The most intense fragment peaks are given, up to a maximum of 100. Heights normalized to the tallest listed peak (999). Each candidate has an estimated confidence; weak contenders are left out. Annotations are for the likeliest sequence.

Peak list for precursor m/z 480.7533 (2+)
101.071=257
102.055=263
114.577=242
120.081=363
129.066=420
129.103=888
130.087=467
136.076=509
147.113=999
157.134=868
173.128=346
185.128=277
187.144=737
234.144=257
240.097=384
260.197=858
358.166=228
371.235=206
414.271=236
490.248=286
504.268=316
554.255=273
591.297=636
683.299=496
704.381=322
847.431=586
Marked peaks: y1 +K (147.113); y2 +L (260.197); y4 +DE (504.268); y5 +S (591.297); y6 +L (704.381); y1-18 (129.103); y1-17 (130.087); b2-17 (240.097); b5-18 (554.255); b6-18 (683.299); a1 (101.071); Imm-E (102.055)
Putative peptide: QQLSDELK (confidence 0.99)
Mods: none | Chemical formula: C40H69N11O16 | Precursor error: -0.3 ppm | Precursor neutral mass: 959.492 Da | Specificity: one end was not made by the enzyme | Stretches of unproven order: D5-E6

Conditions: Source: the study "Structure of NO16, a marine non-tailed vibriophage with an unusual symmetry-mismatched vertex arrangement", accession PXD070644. The study's record names Vibrio anguillarum and Elsinorevirus NO16. Conditions of this sample: strain: NO16; material: purified virions; extract: S-Trap trypsin digestion; genome: MH730557. The sample was digested using trypsin. Precursors were fragmented using HCD; instrument: Orbitrap Exploris 240.